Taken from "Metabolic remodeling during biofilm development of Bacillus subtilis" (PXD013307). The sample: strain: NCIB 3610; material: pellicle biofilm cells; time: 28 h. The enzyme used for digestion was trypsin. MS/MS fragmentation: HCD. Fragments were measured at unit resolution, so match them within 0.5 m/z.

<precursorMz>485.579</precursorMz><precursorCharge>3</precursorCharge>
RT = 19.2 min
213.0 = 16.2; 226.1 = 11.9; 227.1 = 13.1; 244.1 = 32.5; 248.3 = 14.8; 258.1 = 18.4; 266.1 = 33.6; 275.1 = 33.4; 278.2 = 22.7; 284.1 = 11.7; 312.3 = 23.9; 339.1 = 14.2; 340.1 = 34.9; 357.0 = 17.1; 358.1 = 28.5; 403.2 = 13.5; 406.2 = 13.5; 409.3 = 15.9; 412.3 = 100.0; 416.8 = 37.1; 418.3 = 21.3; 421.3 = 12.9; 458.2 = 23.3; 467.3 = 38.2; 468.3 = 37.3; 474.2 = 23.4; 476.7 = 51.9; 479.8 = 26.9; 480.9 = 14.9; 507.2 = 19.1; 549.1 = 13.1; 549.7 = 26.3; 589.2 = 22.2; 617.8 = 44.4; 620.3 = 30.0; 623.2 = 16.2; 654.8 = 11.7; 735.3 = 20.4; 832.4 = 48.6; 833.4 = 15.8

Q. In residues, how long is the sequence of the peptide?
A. 12 residues.

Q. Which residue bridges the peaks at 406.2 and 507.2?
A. A difference of 101.0 is observed; it matches threonine (T), residue mass 101.0.

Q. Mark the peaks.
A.
b4^2+: 248.3
y2: 278.2
b5^2+: 312.3
b3-H2O: 340.1
b3: 358.1
y3: 406.2
b7-H2O^2+: 409.3
y10^3+: 412.3
y7^2+: 416.8
b7^2+: 418.3
p-H2O^3+: 479.8
y4: 507.2
b10^2+: 589.2
y10^2+: 617.8
y5: 620.3
b5: 623.2
b11^2+: 654.8
y6: 735.3
y7: 832.4
y7 M+1: 833.4

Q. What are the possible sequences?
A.
* GYHHKPDLTQMK (prob. 99%)

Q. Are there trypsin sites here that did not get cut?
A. No site was missed.

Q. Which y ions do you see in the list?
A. y2, y3, y4, y5, y6, y7 and y10.

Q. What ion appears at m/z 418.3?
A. m/z 418.3, ion b7^2+, the first 7 residues (GYHHKPD), charge 2+.

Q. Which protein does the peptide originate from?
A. Plipastatin synthase subunit A (ppsA, P39845), residues 1857 to 1868.